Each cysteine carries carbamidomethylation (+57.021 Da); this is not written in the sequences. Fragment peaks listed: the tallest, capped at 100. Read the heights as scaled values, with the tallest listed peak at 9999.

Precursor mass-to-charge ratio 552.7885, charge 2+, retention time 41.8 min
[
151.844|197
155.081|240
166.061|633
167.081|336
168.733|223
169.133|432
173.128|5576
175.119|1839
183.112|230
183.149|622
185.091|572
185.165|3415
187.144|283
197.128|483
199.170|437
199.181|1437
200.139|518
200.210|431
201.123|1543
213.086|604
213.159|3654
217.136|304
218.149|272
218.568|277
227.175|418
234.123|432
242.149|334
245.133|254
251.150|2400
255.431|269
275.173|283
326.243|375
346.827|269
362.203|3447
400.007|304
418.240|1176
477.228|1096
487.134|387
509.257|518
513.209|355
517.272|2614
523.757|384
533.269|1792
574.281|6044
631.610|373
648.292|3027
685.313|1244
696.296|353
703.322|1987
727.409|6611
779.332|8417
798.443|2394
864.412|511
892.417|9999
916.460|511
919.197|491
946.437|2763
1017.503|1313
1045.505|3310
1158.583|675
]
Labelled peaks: 175.119 -> y1 | 185.165 -> a2 | 213.159 -> b2 | 326.243 -> b3 | 418.240 -> y4 | 533.269 -> y5 | 648.292 -> y6 | 779.332 -> y7 | 892.417 -> y8
Leading candidate: VLIMDDAATR
Conf.: 0.99
Mods: none
Chemical formula: C46H81N13O16S
Theoretical neutral mass: 1103.5645 Da
Explained intensity: 37%
Precursor neutral mass: 1103.562 Da
Order not shown by the fragments: V1-L2, A7-T9
Further peaks fit a co-eluting peptide: LHEDLSHNVLVTM[+15.9949]EPDSGAK (4+, m/z 552.77): 218.149 -> y2 | 251.150 -> b2 | 275.173 -> y3 | 362.203 -> y4 | 477.228 -> y5 | 574.281 -> y6 | 703.322 -> y7 | 946.437 -> b8 | 1045.505 -> b9 | 1158.583 -> b10

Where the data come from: In terms of species, the sample is from Schistosoma mansoni. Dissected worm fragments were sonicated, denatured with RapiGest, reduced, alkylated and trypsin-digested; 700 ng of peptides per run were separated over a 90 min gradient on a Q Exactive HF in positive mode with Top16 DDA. The sample: material: esophageal fragment of adult worm; time: adult, 45 days after mouse infection. The digestion used trypsin. MS/MS acquired on Q Exactive HF.